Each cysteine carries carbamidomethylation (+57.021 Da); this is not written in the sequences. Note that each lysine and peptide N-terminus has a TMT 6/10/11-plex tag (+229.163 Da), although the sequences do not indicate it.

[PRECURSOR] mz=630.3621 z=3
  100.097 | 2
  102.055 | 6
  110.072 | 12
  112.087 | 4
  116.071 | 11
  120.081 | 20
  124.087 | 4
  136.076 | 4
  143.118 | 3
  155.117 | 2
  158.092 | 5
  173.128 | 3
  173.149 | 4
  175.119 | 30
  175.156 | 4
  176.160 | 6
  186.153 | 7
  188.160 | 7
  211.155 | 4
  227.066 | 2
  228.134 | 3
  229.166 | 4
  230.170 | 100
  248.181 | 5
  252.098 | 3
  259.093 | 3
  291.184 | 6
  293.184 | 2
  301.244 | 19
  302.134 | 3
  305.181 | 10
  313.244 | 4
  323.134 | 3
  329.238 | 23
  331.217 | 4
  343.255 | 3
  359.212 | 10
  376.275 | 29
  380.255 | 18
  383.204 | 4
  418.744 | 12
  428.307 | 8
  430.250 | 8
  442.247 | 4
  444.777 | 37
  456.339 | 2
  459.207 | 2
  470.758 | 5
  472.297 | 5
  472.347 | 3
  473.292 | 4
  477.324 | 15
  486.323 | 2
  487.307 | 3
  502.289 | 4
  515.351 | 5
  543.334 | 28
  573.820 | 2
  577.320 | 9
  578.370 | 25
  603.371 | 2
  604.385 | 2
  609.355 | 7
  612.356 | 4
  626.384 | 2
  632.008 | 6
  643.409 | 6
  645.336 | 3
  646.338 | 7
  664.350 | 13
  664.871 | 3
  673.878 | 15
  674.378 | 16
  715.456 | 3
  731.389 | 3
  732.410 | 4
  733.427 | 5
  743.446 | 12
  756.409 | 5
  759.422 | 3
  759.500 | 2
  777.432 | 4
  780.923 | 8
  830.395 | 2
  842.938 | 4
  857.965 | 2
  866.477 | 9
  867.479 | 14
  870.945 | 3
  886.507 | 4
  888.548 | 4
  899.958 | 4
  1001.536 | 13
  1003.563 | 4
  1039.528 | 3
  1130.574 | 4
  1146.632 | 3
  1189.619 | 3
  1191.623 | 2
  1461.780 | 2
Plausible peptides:
1) VVDSIE[+14.0157]DEVQKR	0.90
Theoretical neutral mass: 1888.0671 Da
Explained intensity: 50%
Backbone bonds with an ion: 8 of 11
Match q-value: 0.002
Observed mass: 1888.064 Da
Order taken from the database: S4-I5, V9-K11
Marked peaks: 230.170 -> cleaved tag, 444.777 -> y5^2, 175.119 -> y1, 543.334 -> b3, 329.238 -> b1, 301.244 -> a1, 380.255 -> y4^2, 674.378 -> y9^2 M+1, 673.878 -> y9^2, 1001.536 -> b7, 743.446 -> b5, 780.923 -> y11^2, 428.307 -> b2, 102.055 -> imm E, 643.409 -> y3-NH3, 158.092 -> y1-NH3, 515.351 -> y2-NH3, 886.507 -> b6, 612.356 -> b4-H2O, 112.087 -> imm R-NH3, 1130.574 -> b8, 888.548 -> y5, 502.289 -> y6^2, 715.456 -> a5, 731.389 -> y10^2, 1146.632 -> y7, 664.871 -> y9-H2O^2, 302.134 -> internal VDS, 573.820 -> y7^2, 1461.780 -> y10, 759.500 -> y4, 459.207 -> internal DSIE[+14.0157]

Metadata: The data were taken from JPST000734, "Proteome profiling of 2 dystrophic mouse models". The sample was taken from Mus musculus. Muscle cryosections lysed in SDS, filter-aided digestion with trypsin, TMT10plex labelling, IPG-IEF pH 3.7-4.9 peptide fractionation; nanoLC C18 with DMSO/formic acid gradient, Q Exactive data-dependent top-5 HCD. Sample conditions: strain: C57BL/6 background; material: tibialis anterior muscle; health: mixed: healthy and Duchenne muscular dystrophy models; multiplexed genotypes: wild type, mdx, mdx52 (3 mice each); fraction: IEF fraction 55. Protease for the digest: trypsin. Fragment spectra were generated by HCD and measured on Q Exactive.